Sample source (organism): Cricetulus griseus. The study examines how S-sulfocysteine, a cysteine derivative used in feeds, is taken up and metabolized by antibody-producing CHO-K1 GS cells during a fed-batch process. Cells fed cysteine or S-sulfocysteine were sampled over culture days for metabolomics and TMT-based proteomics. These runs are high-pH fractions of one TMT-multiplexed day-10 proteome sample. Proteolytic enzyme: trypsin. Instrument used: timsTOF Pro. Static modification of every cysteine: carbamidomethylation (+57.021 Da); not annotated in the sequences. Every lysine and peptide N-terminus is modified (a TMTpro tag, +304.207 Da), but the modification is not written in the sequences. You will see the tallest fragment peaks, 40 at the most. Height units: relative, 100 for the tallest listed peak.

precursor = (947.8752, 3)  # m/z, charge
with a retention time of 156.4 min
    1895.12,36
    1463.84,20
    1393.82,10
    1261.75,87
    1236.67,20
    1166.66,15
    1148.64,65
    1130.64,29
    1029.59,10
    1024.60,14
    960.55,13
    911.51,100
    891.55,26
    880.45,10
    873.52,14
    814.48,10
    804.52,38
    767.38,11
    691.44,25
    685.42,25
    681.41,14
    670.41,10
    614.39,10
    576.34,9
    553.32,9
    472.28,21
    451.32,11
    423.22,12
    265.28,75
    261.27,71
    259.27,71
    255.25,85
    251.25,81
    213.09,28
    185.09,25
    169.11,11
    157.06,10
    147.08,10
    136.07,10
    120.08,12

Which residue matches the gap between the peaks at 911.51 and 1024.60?
Spacing 113.09 -> leucine or isoleucine (L/I), residue mass 113.08.

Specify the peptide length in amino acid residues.
Peptide length = 21 residues.

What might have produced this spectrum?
{"SLSVLSSSTIIVNPDIPEAYK": "very strong, 99%"}

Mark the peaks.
{"y1 +K": 451.32, "y2 +Y": 614.39, "y3 +A": 685.42, "y5 +PE": 911.51, "y6 +I": 1024.60, "y8 +PD": 1236.67, "b4": 691.44, "b5 +L": 804.52, "b6 +S": 891.55, "b9 +SST": 1166.66, "b6-H2O": 873.52, "b7-H2O": 960.55, "b9-H2O": 1148.64, "b10-H2O": 1261.75, "PDIP internal": 423.22, "imm. Y": 136.07}

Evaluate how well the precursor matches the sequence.
The error is +0.2 ppm, given a calculated m/z of 947.8750.

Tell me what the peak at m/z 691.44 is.
m/z 691.44 is assigned as b4, that is, the first 4 residues (SLSV), charge 1+.

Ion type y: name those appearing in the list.
y1, y2, y3, y5, y6 and y8.